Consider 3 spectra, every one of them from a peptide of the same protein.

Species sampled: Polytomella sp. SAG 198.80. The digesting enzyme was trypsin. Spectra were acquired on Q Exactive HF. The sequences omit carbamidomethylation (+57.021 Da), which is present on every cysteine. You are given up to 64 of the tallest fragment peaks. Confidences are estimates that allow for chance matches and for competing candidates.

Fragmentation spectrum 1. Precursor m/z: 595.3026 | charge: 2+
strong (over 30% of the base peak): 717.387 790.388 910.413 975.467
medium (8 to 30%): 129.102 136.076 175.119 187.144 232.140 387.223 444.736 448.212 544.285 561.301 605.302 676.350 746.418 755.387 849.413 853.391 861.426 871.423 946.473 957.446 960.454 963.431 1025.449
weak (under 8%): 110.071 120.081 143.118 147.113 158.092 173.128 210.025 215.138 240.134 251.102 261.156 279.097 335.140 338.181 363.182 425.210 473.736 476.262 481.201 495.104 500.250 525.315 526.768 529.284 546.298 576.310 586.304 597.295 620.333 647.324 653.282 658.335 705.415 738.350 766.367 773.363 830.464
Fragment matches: y1+ 175.119; y2+ 232.140; y3+ 363.182; y4+ 476.262; y5+ 605.302; y6+ 676.350; y7+ 790.388; y8+ 861.426; y9+ 975.467; b2+ 215.138; y1-NH3+ 158.092; y6-H2O+ 658.335; y7-NH3+ 773.363; y9-H2O+ 957.446; a2+ 187.144; precursor-H2O++ 586.304
Hits:
1. TLNANAEIMGR: firm

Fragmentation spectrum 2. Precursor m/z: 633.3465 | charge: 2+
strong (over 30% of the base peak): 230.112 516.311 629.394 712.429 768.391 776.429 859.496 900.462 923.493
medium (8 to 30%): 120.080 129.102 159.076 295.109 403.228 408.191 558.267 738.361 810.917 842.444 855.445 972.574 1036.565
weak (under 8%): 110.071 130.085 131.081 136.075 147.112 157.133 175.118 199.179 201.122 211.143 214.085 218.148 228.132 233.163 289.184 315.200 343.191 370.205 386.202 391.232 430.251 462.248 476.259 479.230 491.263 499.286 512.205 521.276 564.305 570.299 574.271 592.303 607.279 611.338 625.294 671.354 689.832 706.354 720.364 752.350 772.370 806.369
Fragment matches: y1+ 147.112; y2+ 218.148; y3+ 289.184; y4+ 403.228; y5+ 516.311; y6+ 629.394; y6++ 315.200; y7+ 776.429; y8+ 923.493; y8++ 462.248; b2+ 159.076; b3+ 230.112; b4+ 343.191; y1-H2O+ 129.102; y1-NH3+ 130.085; y2-NH3+ 201.122; y4-NH3+ 386.202; y5-NH3+ 499.286; y7-CH4SO+ 712.429; y8-CH4SO+ 859.496; y8-CH4SO++ 430.251; y9-CH4SO+ 972.574; a2+ 131.081; int(IN) 228.132; int(FM[Oxidation]) 295.109; int(INAA) 370.205; int(LFM[Oxidation]) 408.191; int(ALFM[Oxidation]) 479.230; int(LFM[Oxidation]I) 521.276; imm F 120.080
Hits:
1. SAALFM[Oxidation]IINAAK: firm

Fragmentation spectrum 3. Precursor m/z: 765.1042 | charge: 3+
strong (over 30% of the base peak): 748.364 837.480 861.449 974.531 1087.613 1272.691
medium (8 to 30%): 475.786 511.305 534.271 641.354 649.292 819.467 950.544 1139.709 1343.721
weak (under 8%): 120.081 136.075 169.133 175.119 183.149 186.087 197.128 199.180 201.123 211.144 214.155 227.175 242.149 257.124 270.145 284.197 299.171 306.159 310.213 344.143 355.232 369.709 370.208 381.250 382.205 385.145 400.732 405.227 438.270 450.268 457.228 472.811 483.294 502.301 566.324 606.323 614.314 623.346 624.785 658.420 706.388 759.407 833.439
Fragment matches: y1+ 175.119; y2+ 306.159; y3+ 405.227; y4+ 534.271; y5+ 649.292; y6+ 748.364; y7+ 861.449; y8+ 974.531; y9+ 1087.613; y11+ 1272.691; y12+ 1343.721; b2+ 242.149; b3+ 355.232; b4+ 483.294; b6+ 641.354; b8+ 837.480; b6-H2O+ 623.346; b8-H2O+ 819.467; a2+ 214.155; int(PV-CO) 169.133; int(GQ) 186.087; int(PV) 197.128; int(IL-CO) 199.180; int(IL) 227.175; int(AGQ) 257.124; int(VLA) 284.197; int(GQL) 299.171; int(PVL) 310.213; int(VDE) 344.143; int(LAGQ) 370.208; int(APVL) 381.250; int(PVLAG) 438.270; int(LVDE) 457.228; int(PVLAGQ) 566.324
Hits:
1. QILQSAPVLAGQLLLVDEVMR: firm

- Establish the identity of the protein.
  T-complex protein 1 subunit zeta (PPAR00522_LOCUS15288, A0A7S0VF85, Polytomella parva).

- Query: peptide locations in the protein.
  TLNANAEIMGR (6-16), SAALFMIINAAK (17-28), QILQSAPVLAGQLLLVDEVMR (505-525).

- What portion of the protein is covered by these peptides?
  The covered part amounts to 44 of 533 residues (8%).